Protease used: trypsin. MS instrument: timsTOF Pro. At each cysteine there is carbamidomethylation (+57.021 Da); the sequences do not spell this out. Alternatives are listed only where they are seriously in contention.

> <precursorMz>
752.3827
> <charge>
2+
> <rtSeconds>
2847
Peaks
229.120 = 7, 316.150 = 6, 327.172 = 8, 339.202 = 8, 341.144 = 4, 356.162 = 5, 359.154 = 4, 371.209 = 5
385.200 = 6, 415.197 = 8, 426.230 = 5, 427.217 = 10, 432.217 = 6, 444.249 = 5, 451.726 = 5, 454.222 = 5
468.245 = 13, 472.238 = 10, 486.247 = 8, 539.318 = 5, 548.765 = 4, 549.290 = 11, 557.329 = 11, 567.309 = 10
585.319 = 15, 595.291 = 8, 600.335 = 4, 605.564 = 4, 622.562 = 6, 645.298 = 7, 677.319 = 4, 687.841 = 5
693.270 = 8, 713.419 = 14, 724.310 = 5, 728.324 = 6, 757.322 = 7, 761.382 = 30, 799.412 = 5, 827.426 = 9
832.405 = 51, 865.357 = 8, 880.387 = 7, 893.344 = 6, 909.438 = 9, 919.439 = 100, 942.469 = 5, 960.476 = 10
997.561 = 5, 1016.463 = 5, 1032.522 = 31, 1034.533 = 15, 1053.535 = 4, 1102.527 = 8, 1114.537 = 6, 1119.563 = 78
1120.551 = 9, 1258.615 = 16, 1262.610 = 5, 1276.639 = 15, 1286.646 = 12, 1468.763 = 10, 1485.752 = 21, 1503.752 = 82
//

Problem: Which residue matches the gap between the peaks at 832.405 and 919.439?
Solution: The gap amounts to 87.034; the matching residue is serine (S) at residue mass 87.032.

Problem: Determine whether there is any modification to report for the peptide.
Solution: No modifications to list.

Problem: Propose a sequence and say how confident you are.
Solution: LDGVSISATDINGNK
Probability: 0.99
Also possible: none in contention

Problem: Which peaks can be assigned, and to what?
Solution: b2+ = 229.120; internal DGVS = 359.154; b4+ = 385.200; y4-NH3+ = 415.197; y4+ = 432.217; b5-H2O+ = 454.222; b5+ = 472.238; a6+ = 557.329; b6-H2O+ = 567.309; b6+ = 585.319; y7+ = 761.382; y8+ = 832.405; y9+ = 919.439; y10+ = 1032.522; y11-NH3+ = 1102.527; y11+ = 1119.563; y13-NH3+ = 1258.615; parent+ = 1503.752

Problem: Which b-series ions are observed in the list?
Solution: b2, b4, b5 and b6.